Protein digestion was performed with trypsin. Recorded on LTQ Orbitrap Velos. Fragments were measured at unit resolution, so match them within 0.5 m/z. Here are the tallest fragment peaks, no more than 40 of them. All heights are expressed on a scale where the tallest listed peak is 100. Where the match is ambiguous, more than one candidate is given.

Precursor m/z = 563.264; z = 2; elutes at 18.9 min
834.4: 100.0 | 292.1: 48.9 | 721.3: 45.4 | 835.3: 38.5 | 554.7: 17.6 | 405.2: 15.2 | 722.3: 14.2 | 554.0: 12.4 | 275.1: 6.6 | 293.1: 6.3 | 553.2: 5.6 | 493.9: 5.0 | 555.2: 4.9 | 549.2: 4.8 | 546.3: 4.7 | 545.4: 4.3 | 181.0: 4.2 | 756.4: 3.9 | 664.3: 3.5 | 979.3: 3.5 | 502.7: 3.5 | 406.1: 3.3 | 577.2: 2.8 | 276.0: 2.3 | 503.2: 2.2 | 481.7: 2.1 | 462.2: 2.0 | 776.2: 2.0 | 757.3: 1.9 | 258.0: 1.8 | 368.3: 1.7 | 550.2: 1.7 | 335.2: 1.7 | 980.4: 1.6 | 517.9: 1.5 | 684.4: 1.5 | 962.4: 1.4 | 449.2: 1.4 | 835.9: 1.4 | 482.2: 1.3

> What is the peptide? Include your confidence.
CSTRTDVSEK
Confidence: 95%
Could also be: none

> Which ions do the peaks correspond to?
b3 at 292.1, y4 at 462.2, y9-H2O 2+ at 502.7, b5 at 549.2, b5 M+1 at 550.2, prec-H2O 2+ at 554.0, y5 at 577.2, b6 at 664.3, y7 at 834.4, y7 M+1 at 835.3, b9 at 979.3, b9 M+1 at 980.4

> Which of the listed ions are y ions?
y4, y5 and y7.

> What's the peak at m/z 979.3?
Peak m/z 979.3 -> b9: the first 9 residues (CSTRTDVSE), charge 1+.

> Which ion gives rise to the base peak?
The ion at m/z 834.4 is y7, corresponding to the last 7 residues (RTDVSEK), charge 1+.

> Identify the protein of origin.
Transcriptional activator GLI3 (GLI3, P10071), residues 23 to 32.